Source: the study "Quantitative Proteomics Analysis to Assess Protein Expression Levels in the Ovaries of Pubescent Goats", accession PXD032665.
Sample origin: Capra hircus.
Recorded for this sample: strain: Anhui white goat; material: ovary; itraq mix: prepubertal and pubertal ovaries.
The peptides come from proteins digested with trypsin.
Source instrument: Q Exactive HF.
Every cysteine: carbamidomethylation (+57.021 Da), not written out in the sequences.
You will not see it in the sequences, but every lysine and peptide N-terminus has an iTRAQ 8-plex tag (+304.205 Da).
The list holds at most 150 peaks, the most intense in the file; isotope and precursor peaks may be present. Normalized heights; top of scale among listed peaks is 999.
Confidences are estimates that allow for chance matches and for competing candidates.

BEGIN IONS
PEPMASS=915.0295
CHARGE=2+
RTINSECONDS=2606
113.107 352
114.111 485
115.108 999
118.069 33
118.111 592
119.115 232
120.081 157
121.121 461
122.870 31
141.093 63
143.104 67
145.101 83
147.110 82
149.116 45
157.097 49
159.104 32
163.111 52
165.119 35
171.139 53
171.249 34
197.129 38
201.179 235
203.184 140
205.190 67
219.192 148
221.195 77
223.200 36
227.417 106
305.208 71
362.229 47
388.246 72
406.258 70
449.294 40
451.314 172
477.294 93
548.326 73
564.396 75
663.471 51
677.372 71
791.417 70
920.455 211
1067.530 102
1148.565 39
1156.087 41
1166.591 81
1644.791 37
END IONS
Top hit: TAAENEFVVLK
Certainty: very likely
Next best: none close
Mods: only the fixed ones | Elemental formula: C69[13C]14H137N19[15N]2O24 | Calculated monoisotopic mass: 1828.0556 Da | Matched intensity: 70% | Bonds covered: 10 of 10 | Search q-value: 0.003 | Measured neutral mass: 1828.044 Da
Assigned peaks: 115.108 [tag reporter], 118.111 [tag reporter], 114.111 [tag reporter], 121.121 [tag reporter], 113.107 [tag reporter], 119.115 [tag reporter], 920.455 [b6], 451.314 [y1], 1067.530 [b7], 477.294 [b2], 1166.591 [b8], 564.396 [y2], 548.326 [b3], 677.372 [b4], 305.208 [tag ion], 791.417 [b5], 406.258 [b1], 663.471 [y3], 449.294 [a2], 1148.565 [b8-H2O]